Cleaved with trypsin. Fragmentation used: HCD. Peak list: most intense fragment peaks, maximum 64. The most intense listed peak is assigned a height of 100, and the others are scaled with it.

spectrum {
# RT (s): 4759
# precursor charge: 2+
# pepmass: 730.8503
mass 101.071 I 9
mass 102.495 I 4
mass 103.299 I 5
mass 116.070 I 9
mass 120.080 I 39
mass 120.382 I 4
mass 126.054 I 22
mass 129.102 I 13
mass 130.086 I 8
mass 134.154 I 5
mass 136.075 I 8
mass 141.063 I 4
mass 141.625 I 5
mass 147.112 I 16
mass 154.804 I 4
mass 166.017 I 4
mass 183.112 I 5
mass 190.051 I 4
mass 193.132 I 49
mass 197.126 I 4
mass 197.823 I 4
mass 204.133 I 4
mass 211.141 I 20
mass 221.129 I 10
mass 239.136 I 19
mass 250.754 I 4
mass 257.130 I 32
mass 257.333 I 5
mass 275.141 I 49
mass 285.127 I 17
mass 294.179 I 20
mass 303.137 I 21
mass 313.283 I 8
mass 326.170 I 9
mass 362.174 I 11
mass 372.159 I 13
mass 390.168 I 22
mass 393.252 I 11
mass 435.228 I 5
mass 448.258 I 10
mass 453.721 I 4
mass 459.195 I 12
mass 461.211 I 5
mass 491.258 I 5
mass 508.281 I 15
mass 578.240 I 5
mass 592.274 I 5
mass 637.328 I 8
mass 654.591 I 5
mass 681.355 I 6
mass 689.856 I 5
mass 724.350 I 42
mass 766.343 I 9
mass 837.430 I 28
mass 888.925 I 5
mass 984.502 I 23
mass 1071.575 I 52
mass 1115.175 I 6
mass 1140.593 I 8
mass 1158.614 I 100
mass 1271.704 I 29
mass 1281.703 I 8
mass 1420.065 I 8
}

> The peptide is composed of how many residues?
Length: 12 residues.

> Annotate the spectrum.
147.112	y1+ +K
294.179	y2+ +F
393.252	y3+ +V
508.281	y4+ +D
637.328	y5+ +E
724.350	y6+ +S
837.430	y7+ +L
984.502	y8+ +F
190.051	b1+ +[Acetyl]-M[Oxidation]
303.137	b2+ +L
390.168	b3+ +S
129.102	y1-H2O+
130.086	y1-NH3+
491.258	y4-NH3+
239.136	b2-CH4SO+
285.127	b2-H2O+
326.170	b3-CH4SO+
372.159	b3-H2O+
459.195	b4-H2O+
275.141	a2+
362.174	a3+
120.080	imm. F

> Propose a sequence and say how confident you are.
[Acetyl]-M[Oxidation]LSSFLSEDVFK
Reliability: 99%